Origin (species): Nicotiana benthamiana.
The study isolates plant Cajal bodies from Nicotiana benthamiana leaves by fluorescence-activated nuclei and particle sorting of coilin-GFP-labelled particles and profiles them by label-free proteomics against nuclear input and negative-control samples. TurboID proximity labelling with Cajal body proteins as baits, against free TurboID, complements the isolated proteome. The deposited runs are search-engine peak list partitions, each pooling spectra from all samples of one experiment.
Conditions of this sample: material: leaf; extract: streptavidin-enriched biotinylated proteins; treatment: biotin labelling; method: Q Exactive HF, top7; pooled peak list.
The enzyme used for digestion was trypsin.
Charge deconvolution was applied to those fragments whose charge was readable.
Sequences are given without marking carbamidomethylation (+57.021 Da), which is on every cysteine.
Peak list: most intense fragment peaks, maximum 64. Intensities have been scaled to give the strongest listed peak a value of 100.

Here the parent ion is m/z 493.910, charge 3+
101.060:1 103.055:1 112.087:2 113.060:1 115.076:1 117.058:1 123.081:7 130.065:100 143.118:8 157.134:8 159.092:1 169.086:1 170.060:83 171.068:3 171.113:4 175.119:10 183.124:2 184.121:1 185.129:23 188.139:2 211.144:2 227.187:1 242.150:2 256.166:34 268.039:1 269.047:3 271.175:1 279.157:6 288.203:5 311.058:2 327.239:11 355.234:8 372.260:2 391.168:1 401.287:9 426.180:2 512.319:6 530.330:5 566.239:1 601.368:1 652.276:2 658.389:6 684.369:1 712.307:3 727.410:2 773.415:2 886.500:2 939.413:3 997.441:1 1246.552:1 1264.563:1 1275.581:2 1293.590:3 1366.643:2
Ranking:
1) IAAVWLDGAELLR with an iron(III) ion in place of three protons (+52.911 Da) (unlocalised) (prob. 0.85)
2) something else (prob. 0.15)
Peaks accounted for:
mz,ion
175.119,y1
288.203,y2
401.287,y3
530.330,y4
601.368,y5
658.389,y6
939.413,y8
1366.643,y12
185.129,b2
256.166,b3
355.234,b4
271.175,y2-NH3
512.319,y4-H2O
157.134,a2
327.239,a4
242.150,AAV internal
112.087,Imm-R-NH3
159.092,Imm-W